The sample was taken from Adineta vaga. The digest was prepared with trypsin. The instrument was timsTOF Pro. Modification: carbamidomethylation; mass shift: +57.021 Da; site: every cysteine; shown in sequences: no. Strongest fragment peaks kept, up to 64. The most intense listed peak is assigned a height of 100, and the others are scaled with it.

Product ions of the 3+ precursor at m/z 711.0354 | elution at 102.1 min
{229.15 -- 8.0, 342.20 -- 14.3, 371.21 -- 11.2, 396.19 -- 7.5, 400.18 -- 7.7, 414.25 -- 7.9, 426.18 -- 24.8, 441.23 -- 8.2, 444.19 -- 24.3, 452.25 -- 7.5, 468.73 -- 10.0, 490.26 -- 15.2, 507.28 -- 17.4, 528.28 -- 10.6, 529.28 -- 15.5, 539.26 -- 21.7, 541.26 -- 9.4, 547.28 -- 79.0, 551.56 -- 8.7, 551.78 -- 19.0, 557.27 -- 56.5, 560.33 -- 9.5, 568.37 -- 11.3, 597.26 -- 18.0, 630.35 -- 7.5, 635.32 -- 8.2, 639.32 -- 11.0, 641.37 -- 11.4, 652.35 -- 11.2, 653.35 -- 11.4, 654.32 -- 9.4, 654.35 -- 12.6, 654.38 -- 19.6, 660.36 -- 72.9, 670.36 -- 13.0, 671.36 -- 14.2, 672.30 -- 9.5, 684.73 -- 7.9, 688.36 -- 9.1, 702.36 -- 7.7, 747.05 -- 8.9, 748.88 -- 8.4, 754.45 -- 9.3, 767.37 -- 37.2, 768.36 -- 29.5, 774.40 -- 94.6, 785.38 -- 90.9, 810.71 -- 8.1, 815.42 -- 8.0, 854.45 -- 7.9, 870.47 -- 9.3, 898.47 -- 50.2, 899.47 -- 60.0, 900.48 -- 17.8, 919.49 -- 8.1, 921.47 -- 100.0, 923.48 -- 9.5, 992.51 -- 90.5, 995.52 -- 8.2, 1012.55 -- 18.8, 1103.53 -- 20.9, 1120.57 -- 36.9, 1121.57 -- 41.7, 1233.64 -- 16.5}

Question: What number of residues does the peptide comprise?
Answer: Its length is 18 residues.

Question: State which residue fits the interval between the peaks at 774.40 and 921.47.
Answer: That is a gap of 147.07, so it matches phenylalanine (F) (residue mass 147.07).

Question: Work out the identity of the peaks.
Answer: 490.26 = y4; 547.28 = y5 +G; 660.36 = y6 +I; 774.40 = y7 +N; 921.47 = y8 +F; 992.51 = y9 +A; 1120.57 = y10 +Q; 1233.64 = y11 +L; 444.19 = b3 +EQW; 557.27 = b4 +L; 670.36 = b5 +I; 785.38 = b6 +D; 898.47 = b7 +L; 1103.53 = y10-NH3; 551.78 = y10-H2O²⁺; 426.18 = b3-H2O; 539.26 = b4-H2O; 652.35 = b5-H2O; 767.37 = b6-H2O; 768.36 = b6-NH3; 870.47 = a7; 342.20 = int LID; 400.18 = int NIGD; 528.28 = int WLID; 1121.57 = y10 iso1

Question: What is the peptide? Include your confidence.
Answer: EQWLIDLLQAFNIGDVEK [0.90]